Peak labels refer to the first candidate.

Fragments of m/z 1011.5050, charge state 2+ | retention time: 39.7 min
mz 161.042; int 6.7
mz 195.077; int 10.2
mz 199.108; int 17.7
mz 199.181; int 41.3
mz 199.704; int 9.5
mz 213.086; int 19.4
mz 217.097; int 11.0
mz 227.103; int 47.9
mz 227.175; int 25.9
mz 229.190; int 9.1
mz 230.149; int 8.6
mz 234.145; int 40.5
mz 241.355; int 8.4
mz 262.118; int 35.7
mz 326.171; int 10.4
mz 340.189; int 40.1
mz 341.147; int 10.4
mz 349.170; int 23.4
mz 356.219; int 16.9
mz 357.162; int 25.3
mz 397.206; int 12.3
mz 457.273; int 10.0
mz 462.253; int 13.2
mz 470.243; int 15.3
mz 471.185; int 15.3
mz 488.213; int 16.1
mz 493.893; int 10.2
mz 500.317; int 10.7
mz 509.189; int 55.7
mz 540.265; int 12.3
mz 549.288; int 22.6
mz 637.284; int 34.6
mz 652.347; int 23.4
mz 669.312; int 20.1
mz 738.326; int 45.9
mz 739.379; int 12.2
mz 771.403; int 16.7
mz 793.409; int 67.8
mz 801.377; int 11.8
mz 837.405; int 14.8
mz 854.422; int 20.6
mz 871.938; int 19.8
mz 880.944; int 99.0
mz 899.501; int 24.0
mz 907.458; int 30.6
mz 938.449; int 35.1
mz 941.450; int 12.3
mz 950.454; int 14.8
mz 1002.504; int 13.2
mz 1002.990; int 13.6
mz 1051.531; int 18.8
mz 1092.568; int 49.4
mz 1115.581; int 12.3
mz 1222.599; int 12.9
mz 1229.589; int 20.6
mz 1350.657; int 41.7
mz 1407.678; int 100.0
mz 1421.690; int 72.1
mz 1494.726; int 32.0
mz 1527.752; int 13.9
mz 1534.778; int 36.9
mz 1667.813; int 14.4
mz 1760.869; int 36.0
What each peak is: 234.145 is y2 +SK, 349.170 is y3 +D, 462.253 is y4 +L, 549.288 is y5 +S, 793.409 is y7 +PF, 907.458 is y8 +N, 1092.568 is y10 +GK, 1350.657 is y12 +EE, 1421.690 is y13 +A, 1534.778 is y14 +L, 1760.869 is y16 +PE, 880.944 is y16²⁺, 262.118 is b2 +FN, 488.213 is b4 +PE, 801.377 is b7 +LAE, 1229.589 is b11, 837.405 is b15²⁺, 938.449 is b17²⁺ +DS, 871.938 is y16-H2O²⁺, 471.185 is b4-NH3, 1002.504 is parent-H2O²⁺, 1002.990 is parent-NH3²⁺, 199.108 is int. PE-CO, 227.103 is int. PE, 340.189 is int. PEL, 341.147 is int. NPE, 540.265 is int. PELAE, 669.312 is int. PELAEE
Best candidate: FNPELAEEGKNPFSLDSK (probable)
Calculated monoisotopic mass: 2020.9742 Da
Explained intensity: 55%
From protein: Pyruvate:ferredoxin oxidoreductase (nifJ, B0MBA7)
Location: 1106-1123
Protein's organism: Anaerostipes caccae
Measured neutral mass: 2020.995 Da

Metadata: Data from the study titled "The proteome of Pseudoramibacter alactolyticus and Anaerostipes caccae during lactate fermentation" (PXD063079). The study's record names Anaerostipes caccae and Pseudoramibacter alactolyticus. Conditions of this sample: material: cells; time: mid-exponential phase. Digestion enzyme: trypsin. The spectra come from Q Exactive, and fragmentation was by HCD.